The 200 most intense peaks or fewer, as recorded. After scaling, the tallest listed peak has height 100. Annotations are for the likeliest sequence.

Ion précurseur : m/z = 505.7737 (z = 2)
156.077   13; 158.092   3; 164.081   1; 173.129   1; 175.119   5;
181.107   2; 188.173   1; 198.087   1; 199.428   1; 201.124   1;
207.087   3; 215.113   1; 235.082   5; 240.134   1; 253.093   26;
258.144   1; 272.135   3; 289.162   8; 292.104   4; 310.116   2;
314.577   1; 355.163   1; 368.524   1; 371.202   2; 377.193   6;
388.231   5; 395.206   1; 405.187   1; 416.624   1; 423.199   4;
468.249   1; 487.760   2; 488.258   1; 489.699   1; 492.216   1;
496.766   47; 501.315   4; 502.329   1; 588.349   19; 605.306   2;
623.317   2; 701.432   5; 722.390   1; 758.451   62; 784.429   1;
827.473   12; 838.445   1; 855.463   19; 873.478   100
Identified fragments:
175.12,y1+
289.16,y3+
388.23,y4+
501.32,y5+
588.35,y6+
701.43,y7+
758.45,y8+
873.48,y9+
253.09,b2+
310.12,b3+
423.20,b4+
623.32,b6+
722.39,b7+
158.09,y1-NH3+
215.11,y2-NH3+
272.14,y3-NH3+
371.20,y4-NH3+
855.46,y9-H2O+
235.08,b2-H2O+
292.10,b3-H2O+
405.19,b4-H2O+
492.22,b5-H2O+
605.31,b6-H2O+
395.21,a4+
496.77,precursor-H2O++
173.13,int(LS-CO)
201.12,int(LS)
240.13,int(GLS-H2O)
258.14,int(GLS)
First choice: HN(deam)GLSLVGGR
Match confidence: almost certain, 99%
Modifications: deamidation on N2
Molecular formula: C42H71N15O14
Monoisotopic mass: 1009.5305 Da
Mass error: +2.3 ppm
Intensity explained: 87%
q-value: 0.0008
Precursor neutral mass: 1009.533 Da
Order taken from the database: none

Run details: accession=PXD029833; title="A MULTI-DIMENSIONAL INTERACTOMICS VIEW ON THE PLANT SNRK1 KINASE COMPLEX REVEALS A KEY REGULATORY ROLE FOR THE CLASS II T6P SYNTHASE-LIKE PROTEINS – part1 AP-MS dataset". The sample was prepared from Arabidopsis thaliana. Proteolysis: trypsin.